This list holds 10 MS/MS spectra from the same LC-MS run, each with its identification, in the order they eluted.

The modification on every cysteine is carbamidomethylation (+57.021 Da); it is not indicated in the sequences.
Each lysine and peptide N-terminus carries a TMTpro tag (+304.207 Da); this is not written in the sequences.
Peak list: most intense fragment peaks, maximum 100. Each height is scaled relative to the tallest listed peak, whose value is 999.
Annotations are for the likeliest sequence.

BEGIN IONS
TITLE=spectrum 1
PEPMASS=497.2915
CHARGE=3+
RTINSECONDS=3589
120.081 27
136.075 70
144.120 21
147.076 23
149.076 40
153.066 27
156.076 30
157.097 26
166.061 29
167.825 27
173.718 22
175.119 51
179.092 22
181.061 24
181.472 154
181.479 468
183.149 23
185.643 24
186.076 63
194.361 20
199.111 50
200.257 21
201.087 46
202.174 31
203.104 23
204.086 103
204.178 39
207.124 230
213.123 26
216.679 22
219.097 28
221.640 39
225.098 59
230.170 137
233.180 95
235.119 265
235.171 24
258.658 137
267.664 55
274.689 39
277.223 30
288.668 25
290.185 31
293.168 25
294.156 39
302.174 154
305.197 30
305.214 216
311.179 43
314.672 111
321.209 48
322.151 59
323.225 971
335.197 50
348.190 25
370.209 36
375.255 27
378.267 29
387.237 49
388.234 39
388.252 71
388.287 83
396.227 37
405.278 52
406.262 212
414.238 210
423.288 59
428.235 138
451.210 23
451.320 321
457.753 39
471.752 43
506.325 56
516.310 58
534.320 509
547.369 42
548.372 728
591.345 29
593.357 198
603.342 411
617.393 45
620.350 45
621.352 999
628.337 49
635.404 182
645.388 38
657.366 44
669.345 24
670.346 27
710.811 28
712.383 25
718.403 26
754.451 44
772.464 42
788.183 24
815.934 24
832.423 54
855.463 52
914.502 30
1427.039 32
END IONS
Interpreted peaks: 621.352 is b3; 548.372 is y2; 534.320 is b2; 603.342 is b3-H2O; 451.320 is y1; 235.119 is int(PH); 207.124 is int(PH-CO); 305.214 is intact tag; 406.262 is b1; 593.357 is a3; 635.404 is y3; 428.235 is b5^2; 322.151 is int(SPH); 225.098 is int(HS); 516.310 is b2-H2O; 506.325 is a2; 855.463 is b5; 617.393 is y3-H2O; 754.451 is y4-H2O; 471.752 is b6^2; 772.464 is y4; 274.689 is y2^2; 378.267 is a1; 718.403 is b4
What it could be:
#1 TQSPHSPK (99%)
Chemical formula: C53[13C]14H110N14[15N]4O19 | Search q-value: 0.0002 | Precursor neutral mass: 1488.853 Da

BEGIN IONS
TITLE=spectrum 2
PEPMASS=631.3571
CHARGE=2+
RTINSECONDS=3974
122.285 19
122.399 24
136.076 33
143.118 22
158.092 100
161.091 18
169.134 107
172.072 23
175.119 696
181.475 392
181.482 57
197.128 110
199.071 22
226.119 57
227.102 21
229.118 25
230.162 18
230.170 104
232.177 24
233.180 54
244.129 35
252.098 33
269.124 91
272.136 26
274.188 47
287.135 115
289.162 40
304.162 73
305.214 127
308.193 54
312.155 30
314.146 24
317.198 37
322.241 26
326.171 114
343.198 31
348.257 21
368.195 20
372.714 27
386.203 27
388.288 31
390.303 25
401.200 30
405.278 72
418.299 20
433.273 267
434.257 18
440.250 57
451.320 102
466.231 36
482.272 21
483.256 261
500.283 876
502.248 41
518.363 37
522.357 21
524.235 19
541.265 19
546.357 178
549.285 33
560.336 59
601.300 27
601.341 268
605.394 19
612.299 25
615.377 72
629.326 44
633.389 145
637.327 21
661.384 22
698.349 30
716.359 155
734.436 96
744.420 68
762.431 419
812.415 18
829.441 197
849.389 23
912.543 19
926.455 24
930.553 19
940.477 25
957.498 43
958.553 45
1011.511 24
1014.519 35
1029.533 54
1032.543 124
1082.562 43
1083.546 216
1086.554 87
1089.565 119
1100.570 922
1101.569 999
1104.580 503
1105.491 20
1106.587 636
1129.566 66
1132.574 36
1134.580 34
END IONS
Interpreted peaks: 500.283 is y4; 175.119 is y1; 762.431 is b4; 433.273 is b1; 483.256 is y4-NH3; 829.441 is y7; 546.357 is b2; 716.359 is y6; 633.389 is b3; 305.214 is intact tag; 287.135 is y2-NH3; 326.171 is int(EPV); 158.092 is y1-NH3; 734.436 is a4; 304.162 is y2; 615.377 is b3-H2O; 405.278 is a1; 744.420 is b4-H2O; 958.553 is b6; 629.326 is y5; 518.363 is a2; 698.349 is y6-H2O; 386.203 is y3-NH3; 612.299 is y5-NH3; 482.272 is y4-H2O; 605.394 is a3; 930.553 is a6; 812.415 is y7-NH3
What it could be:
#1 QLSEPVER (98%)
Chemical formula: C48[13C]7H93N13[15N]2O18 | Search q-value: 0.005 | Species: Mus musculus | Precursor neutral mass: 1260.700 Da

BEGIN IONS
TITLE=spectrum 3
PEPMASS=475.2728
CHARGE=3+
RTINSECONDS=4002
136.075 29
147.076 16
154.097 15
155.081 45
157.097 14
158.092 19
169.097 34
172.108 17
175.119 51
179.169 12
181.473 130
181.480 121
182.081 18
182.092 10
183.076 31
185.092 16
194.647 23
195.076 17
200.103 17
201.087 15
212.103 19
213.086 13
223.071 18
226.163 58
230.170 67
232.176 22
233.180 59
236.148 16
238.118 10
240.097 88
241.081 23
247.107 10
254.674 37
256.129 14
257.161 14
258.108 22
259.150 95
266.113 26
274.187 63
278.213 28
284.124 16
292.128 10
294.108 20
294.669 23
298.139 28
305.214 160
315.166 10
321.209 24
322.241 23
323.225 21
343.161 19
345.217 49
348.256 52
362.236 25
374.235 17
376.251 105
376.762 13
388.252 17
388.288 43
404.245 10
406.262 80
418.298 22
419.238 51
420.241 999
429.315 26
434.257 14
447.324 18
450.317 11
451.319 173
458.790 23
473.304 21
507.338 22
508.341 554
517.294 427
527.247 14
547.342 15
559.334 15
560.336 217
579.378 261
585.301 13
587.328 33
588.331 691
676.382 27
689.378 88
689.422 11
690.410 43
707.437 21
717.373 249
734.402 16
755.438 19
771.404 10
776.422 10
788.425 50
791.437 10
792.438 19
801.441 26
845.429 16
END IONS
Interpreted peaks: 420.241 is b1; 588.331 is b3; 508.341 is y2; 517.294 is b2; 579.378 is y3; 717.373 is b4; 560.336 is a3; 451.319 is y1; 305.214 is intact tag; 240.097 is int(EQ-H2O); 689.378 is a4; 226.163 is y1^2; 690.410 is y4-NH3; 254.674 is y2^2; 169.097 is int(PA); 183.076 is int(AE-H2O); 298.139 is int(PAE); 258.108 is int(EQ); 707.437 is y4; 200.103 is int(QA); 172.108 is int(QA-CO); 845.429 is b5; 201.087 is int(AE); 689.422 is y4-H2O
What it could be:
#1 DPAEQAGK (99%)
Chemical formula: C49[13C]14H104N12[15N]4O20 | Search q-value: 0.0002 | Species: Mus musculus | Precursor neutral mass: 1422.797 Da

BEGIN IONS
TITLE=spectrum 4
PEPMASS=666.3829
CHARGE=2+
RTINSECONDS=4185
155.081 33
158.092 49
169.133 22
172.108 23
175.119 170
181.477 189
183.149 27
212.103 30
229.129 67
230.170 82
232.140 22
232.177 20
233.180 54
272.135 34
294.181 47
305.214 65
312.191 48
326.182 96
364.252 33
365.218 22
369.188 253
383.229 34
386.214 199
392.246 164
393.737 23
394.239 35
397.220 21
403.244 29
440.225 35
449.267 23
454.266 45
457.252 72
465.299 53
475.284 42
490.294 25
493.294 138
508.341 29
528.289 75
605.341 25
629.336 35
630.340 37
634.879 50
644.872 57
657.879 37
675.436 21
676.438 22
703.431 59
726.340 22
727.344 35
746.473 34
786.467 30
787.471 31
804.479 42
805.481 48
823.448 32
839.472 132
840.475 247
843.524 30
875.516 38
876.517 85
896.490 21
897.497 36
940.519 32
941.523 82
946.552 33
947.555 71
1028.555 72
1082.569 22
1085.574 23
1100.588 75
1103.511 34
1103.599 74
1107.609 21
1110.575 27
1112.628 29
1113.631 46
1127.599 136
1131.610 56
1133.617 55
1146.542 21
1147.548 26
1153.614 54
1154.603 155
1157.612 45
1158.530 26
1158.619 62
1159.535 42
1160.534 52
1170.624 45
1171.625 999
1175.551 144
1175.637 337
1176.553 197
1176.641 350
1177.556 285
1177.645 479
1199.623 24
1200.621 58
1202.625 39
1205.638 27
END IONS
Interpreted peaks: 369.188 is y4-NH3; 386.214 is y4; 175.119 is y1; 392.246 is b1; 493.294 is b2; 839.472 is y9; 528.289 is y6; 457.252 is y5; 229.129 is y5^2; 305.214 is intact tag; 703.431 is b4; 465.299 is a2; 158.092 is y1-NH3; 312.191 is int(TPL); 294.181 is int(TPL-H2O); 454.266 is int(PLTAA); 475.284 is b2-H2O; 804.479 is b5; 875.516 is b6; 440.225 is y5-NH3; 629.336 is y7; 272.135 is y3-NH3; 383.229 is int(PLTA); 946.552 is b7; 364.252 is a1; 940.519 is y10; 212.103 is int(PGG); 786.467 is b5-H2O; 232.140 is y2; 675.436 is a4
What it could be:
#1 STPLTAAPGGR (99%)
Chemical formula: C51[13C]7H99N15[15N]2O18 | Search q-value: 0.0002 | Species: Mus musculus | Precursor neutral mass: 1330.751 Da

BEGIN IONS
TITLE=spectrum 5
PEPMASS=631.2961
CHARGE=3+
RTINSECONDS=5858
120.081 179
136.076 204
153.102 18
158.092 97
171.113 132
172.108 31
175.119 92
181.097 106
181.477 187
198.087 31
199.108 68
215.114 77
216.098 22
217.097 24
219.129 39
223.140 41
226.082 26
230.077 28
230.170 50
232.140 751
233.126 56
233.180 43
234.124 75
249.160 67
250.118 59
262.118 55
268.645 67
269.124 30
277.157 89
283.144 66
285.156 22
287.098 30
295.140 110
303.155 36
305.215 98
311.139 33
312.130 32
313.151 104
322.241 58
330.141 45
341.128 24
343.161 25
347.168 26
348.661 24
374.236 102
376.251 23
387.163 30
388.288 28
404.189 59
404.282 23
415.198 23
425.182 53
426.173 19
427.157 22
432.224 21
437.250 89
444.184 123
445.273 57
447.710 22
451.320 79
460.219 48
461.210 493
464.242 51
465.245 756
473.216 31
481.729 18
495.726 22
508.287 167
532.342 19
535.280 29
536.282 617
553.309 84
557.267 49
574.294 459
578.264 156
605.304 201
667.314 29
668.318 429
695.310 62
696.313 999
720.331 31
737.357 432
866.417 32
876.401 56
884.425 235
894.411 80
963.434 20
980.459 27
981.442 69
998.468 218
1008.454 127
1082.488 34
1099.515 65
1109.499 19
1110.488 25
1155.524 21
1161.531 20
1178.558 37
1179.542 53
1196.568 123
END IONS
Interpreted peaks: 696.313 is b3; 465.245 is b1; 232.140 is y2; 536.282 is b2; 461.210 is y5; 574.294 is y6; 737.357 is y7; 668.318 is a3; 884.425 is y8; 998.468 is y9; 136.076 is immonium Y; 120.081 is immonium F; 508.287 is a2; 171.113 is int(LG); 1008.454 is b6; 1196.568 is y11; 444.184 is y5-NH3; 295.140 is int(PTN-H2O); 181.097 is int(PT-H2O); 313.151 is int(PTN); 305.215 is intact tag; 158.092 is y1-NH3; 175.119 is y1; 437.250 is a1; 894.411 is b5; 215.114 is y2-NH3; 234.124 is int(NF-CO); 981.442 is y9-NH3; 199.108 is int(PT); 283.144 is int(FY-CO); 1099.515 is y10; 404.189 is y4; 876.401 is b5-H2O; 262.118 is int(NF); 1179.542 is y11-NH3; 425.182 is int(NFY); 557.267 is y6-NH3; 460.219 is int(PTNF); 330.141 is y3-NH3; 1178.558 is y11-H2O; 1082.488 is y10-NH3; 311.139 is int(FY); 866.417 is y8-H2O; 720.331 is y7-NH3; 198.087 is int(TN-H2O); 387.163 is y4-NH3; 287.098 is int(GGDG); 230.077 is int(GGD); 980.459 is y9-H2O; 347.168 is y3; 343.161 is int(LGGD); 216.098 is int(TN); 1155.524 is b7
What it could be:
#1 CACPTNFYLGGDGR (99%)
Chemical formula: C74[13C]7H123N21[15N]2O25S2 | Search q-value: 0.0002 | Species: Mus musculus | Precursor neutral mass: 1890.866 Da

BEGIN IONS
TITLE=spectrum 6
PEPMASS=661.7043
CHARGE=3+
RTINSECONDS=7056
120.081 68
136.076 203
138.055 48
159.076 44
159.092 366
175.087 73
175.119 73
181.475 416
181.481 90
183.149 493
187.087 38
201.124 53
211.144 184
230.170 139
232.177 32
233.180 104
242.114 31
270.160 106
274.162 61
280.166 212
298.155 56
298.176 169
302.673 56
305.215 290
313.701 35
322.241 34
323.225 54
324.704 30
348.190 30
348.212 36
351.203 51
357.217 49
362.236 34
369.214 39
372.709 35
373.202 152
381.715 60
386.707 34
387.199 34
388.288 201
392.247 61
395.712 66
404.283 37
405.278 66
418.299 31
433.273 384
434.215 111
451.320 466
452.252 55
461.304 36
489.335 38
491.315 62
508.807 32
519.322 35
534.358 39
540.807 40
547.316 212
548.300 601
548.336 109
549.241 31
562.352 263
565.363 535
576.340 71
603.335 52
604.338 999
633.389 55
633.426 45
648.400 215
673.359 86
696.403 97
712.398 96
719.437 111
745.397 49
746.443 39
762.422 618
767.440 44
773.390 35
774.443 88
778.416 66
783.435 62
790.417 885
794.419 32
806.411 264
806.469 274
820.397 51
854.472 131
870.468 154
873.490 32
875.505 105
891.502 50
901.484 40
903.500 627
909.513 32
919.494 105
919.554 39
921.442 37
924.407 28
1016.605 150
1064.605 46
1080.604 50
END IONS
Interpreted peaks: 604.338 is b3; 790.417 is b4; 903.500 is b5; 762.422 is a4; 565.363 is y2; 451.320 is y1; 433.273 is b1; 159.092 is immonium W; 305.215 is intact tag; 806.469 is y5-CH4SO; 648.400 is y3-CH4SO; 280.166 is int(PIS-H2O); 547.316 is b2; 298.176 is int(PIS); 870.468 is y5; 1016.605 is y7-CH4SO; 719.437 is y4-CH4SO; 548.336 is y2-NH3; 875.505 is a5; 712.398 is y3; 576.340 is a3; 405.278 is a1; 783.435 is y4; 1080.604 is y7; 540.807 is y7^2; 919.554 is y6-CH4SO; 369.214 is int(PISA); 773.390 is b4-NH3; 519.322 is a2; 508.807 is y7-CH4SO^2; 348.190 is y3-NH3^2
What it could be:
#1 QNGWLPISAM[Oxidation]NK (99%)
Chemical formula: C76[13C]14H145N19[15N]4O24S | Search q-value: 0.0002 | Precursor neutral mass: 1982.091 Da

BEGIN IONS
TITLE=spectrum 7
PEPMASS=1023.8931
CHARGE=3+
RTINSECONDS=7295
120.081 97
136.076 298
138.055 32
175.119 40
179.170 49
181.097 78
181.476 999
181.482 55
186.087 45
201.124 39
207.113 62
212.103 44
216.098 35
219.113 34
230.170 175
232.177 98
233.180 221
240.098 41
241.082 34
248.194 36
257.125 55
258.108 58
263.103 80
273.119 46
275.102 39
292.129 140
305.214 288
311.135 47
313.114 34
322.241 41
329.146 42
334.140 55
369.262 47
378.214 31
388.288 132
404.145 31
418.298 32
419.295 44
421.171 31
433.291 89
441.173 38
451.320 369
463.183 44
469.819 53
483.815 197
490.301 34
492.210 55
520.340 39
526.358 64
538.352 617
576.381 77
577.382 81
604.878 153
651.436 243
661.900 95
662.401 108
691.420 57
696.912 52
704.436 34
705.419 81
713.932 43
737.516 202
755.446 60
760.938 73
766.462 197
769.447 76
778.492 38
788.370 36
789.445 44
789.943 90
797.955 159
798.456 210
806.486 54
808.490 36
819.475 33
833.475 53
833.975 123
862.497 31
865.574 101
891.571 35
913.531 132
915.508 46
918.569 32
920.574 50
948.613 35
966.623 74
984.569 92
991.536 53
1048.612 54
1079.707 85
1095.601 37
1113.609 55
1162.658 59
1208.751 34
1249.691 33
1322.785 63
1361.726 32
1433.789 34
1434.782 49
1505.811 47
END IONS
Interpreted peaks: 538.352 is y2; 451.320 is y1; 136.076 is immonium Y; 305.214 is intact tag; 651.436 is y3; 798.456 is b9^2 iso1; 737.516 is b1; 766.462 is y4; 483.815 is b3^2; 797.955 is b9^2; 604.878 is b5^2; 292.129 is int(YQ); 913.531 is y5; 662.401 is b6^2 iso1; 865.574 is b2; 120.081 is immonium F; 661.900 is b6^2; 984.569 is y6; 433.291 is b2^2; 1079.707 is b4; 705.419 is b7^2; 263.103 is int(FD); 769.447 is b8^2; 966.623 is b3; 760.938 is b8-NH3^2; 1322.785 is b6; 258.108 is int(QE); 257.125 is int(QGA); 334.140 is int(AFD); 492.210 is int(AYQE); 1113.609 is y7; 833.475 is b10^2; 369.262 is b1^2; 311.135 is int(QEA-H2O); 273.119 is int(SQG); 186.087 is int(QG); 463.183 is int(EAFD); 789.445 is b9-NH3^2; 329.146 is int(QEA); 240.098 is int(QE-H2O); 201.124 is int(IS); 520.340 is y2-H2O; 1095.601 is y7-H2O; 216.098 is int(SQ); 948.613 is b3-H2O; 1208.751 is b5; 219.113 is int(AF); 421.171 is int(YQE)
What it could be:
#1 KQTIENSQGAYQEAFDISK (99%)
Chemical formula: C117[13C]21H220N28[15N]6O43 | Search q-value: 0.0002 | Species: Mus musculus | Precursor neutral mass: 3068.657 Da

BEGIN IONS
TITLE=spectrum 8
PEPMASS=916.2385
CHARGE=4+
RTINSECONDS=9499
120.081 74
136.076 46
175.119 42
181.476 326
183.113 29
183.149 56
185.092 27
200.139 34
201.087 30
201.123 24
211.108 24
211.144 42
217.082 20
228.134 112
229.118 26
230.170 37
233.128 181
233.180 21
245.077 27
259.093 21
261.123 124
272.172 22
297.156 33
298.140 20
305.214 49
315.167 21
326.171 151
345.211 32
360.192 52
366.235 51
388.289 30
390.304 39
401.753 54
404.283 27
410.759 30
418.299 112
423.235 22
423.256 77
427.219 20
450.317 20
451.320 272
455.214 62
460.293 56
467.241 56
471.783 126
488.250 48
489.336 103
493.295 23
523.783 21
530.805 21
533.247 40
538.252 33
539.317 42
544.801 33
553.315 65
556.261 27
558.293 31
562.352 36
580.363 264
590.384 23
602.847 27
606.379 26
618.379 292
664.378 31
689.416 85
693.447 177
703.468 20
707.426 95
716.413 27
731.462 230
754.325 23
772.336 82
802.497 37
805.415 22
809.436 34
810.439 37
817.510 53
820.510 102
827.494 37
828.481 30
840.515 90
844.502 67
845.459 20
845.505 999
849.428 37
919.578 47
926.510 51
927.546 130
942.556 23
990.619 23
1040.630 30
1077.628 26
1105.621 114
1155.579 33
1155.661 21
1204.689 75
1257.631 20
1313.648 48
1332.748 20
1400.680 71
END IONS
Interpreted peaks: 845.505 is b5; 618.379 is b3; 451.320 is y1; 580.363 is y2; 731.462 is b4; 233.128 is int(PY-CO); 693.447 is y3; 326.171 is int(PLD); 927.546 is y5; 261.123 is int(PY); 1105.621 is b7; 228.134 is int(LN); 418.299 is b1; 489.336 is b2; 840.515 is y4; 1204.689 is b8; 120.081 is immonium F; 455.214 is int(PLDE); 183.149 is int(PL-CO); 817.510 is a5; 360.192 is int(PYV); 305.214 is intact tag; 488.250 is int(LNPY); 136.076 is immonium Y; 211.144 is int(PL); 390.304 is a1; 827.494 is b5-H2O; 562.352 is y2-H2O; 200.139 is int(LN-CO); 297.156 is int(QVS-H2O); 1040.630 is y6; 828.481 is b5-NH3; 201.087 is int(AE); 183.113 is int(LS-H2O); 245.077 is int(DE); 556.261 is int(PLDET); 1077.628 is a7; 229.118 is int(LD); 201.123 is int(LS); 590.384 is a3; 942.556 is b6; 1155.661 is y7; 315.167 is int(QVS); 1332.748 is b9; 217.082 is int(TD); 703.468 is a4
What it could be:
#1 IAELNPYVQVSSSSAPLDETTDLSFLEK (99%)
Chemical formula: C151[13C]14H263N33[15N]4O55 | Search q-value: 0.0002 | Species: Mus musculus | Precursor neutral mass: 3660.925 Da

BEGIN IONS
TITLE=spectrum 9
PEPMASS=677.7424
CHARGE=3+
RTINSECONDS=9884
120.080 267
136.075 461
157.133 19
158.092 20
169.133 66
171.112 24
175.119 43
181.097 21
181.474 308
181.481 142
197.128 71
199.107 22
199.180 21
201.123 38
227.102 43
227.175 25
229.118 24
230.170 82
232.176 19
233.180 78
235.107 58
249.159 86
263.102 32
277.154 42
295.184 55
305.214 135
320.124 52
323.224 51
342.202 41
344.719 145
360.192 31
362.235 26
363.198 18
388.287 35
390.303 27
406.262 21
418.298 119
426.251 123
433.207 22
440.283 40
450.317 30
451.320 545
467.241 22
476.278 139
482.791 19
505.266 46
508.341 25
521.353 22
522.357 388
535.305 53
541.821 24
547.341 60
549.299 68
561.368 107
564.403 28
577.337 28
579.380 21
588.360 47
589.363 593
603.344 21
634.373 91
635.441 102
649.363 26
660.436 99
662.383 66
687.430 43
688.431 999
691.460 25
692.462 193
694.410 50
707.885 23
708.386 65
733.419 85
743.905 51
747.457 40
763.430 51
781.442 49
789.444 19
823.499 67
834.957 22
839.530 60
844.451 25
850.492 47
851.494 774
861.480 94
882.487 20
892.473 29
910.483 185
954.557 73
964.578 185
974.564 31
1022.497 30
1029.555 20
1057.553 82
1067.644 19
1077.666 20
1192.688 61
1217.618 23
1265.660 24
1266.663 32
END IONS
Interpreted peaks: 688.431 is b4; 851.494 is b5; 589.363 is b3; 451.320 is y1; 136.075 is immonium Y; 522.357 is y2; 120.080 is immonium F; 692.462 is y4; 964.578 is b6; 476.278 is b2; 305.214 is intact tag; 561.368 is a3; 635.441 is y3; 660.436 is a4; 249.159 is int(YI-CO); 954.557 is y6; 823.499 is a5; 1192.688 is b8; 839.530 is y5; 235.107 is int(DF-CO); 320.124 is int(DFG); 505.266 is int(YIID); 277.154 is int(YI); 342.202 is int(IID); 201.123 is int(ID-CO); 263.102 is int(DF); 362.235 is b1; 227.175 is int(II); 229.118 is int(ID); 171.112 is int(GL); 433.207 is int(IDFG); 199.180 is int(II-CO); 1077.666 is b7; 1067.644 is y7
What it could be:
#1 GNLVYIIDFGLAK (99%)
Chemical formula: C84[13C]14H157N17[15N]4O24 | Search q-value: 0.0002 | Precursor neutral mass: 2030.205 Da

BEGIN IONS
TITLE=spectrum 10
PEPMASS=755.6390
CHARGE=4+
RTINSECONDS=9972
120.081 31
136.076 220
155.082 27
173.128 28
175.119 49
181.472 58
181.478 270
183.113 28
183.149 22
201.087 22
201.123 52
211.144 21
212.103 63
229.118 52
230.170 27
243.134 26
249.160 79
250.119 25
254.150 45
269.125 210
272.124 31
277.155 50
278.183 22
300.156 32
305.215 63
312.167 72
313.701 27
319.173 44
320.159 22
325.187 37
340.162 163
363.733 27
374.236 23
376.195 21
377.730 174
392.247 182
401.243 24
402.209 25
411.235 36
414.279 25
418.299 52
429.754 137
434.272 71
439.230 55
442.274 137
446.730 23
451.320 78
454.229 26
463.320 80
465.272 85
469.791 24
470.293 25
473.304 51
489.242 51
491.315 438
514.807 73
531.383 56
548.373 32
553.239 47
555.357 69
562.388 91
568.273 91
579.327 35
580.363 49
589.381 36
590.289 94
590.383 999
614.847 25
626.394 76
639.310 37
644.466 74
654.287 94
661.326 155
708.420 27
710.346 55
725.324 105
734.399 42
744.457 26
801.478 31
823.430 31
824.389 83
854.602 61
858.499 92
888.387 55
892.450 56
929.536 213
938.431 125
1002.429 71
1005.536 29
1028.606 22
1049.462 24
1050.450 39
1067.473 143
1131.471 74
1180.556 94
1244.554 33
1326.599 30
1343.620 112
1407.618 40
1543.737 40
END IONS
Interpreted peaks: 590.383 is b3; 491.315 is b2; 136.076 is immonium Y; 929.536 is b8; 269.125 is int(PGGG); 392.247 is b1; 340.162 is int(PGGGA); 661.326 is y7-CH4SO; 1067.473 is y10-CH4SO; 938.431 is y9-CH4SO; 1343.620 is y12-CH4SO; 725.324 is y7; 1180.556 is y11-CH4SO; 654.287 is y6; 590.289 is y6-CH4SO; 858.499 is b7; 562.388 is a3; 824.389 is y8-CH4SO; 463.320 is a2; 1131.471 is y10; 1002.429 is y9; 305.215 is intact tag; 212.103 is int(PGG); 439.230 is int(PGGGAV); 888.387 is y8; 489.242 is y5-CH4SO; 473.304 is b2-H2O; 175.119 is y1; 553.239 is y5; 254.150 is int(VPG); 319.173 is y3; 1407.618 is y12; 1543.737 is y14-CH4SO; 1244.554 is y11; 300.156 is int(AVE); 801.478 is b6; 272.124 is int(EAA); 744.457 is b5; 402.209 is y4-CH4SO; 1028.606 is b9
What it could be:
#1 SVVPGGGAVEAALSIYLENYATSM[Oxidation]GSR (99%)
Chemical formula: C125[13C]7H212N32[15N]2O44S | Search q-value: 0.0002 | Precursor neutral mass: 3018.527 Da

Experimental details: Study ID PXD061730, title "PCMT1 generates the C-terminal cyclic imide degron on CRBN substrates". Organisms in this study: Homo sapiens and Mus musculus. Experimental condition: run type: fraction series; material: hippocampus; tmt channels: wild type and Crbn knockout mice (4 each); fraction: 10. Digestion of the proteins employed trypsin. Note that the data were acquired on Orbitrap Eclipse with HCD fragmentation.